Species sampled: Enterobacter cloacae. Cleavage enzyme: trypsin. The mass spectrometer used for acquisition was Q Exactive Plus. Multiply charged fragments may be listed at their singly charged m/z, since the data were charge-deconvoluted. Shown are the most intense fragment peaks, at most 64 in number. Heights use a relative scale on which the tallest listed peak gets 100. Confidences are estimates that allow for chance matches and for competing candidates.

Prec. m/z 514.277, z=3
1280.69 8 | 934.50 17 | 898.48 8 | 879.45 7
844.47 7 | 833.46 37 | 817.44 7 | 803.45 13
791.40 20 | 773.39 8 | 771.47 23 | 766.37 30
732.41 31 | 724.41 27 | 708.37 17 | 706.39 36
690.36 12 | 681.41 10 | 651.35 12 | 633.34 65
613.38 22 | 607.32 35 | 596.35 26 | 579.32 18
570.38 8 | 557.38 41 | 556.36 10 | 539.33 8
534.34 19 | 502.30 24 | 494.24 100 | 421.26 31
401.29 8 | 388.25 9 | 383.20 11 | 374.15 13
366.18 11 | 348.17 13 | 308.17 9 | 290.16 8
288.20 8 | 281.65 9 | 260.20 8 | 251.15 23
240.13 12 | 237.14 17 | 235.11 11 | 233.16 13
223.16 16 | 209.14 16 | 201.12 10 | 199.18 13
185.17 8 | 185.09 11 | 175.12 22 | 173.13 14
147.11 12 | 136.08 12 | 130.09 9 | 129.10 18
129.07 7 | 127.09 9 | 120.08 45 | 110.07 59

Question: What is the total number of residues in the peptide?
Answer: 13 residues.

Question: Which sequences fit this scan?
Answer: HIDQITTVMNQLK
Match probability: 0.99

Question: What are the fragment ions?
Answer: 110.07 -> imm. H, 129.10 -> y1-H2O, 130.09 -> y1-NH3, 147.11 -> y1, 173.13 -> internal TV-CO, 201.12 -> internal TV, 223.16 -> a2, 251.15 -> b2, 260.20 -> y2, 348.17 -> b3-H2O, 366.18 -> b3, 374.15 -> internal MNQ, 388.25 -> y3, 494.24 -> b4, 502.30 -> y4, 579.32 -> y10-H2O²⁺, 607.32 -> b5, 633.34 -> y5, 690.36 -> b6-H2O, 708.37 -> b6, 732.41 -> y6, 791.40 -> b7-H2O, 833.46 -> y7, 934.50 -> y8

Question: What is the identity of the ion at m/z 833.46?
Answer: For m/z 833.46, the assignment is y7: the last 7 residues (TVMNQLK), charge 1+.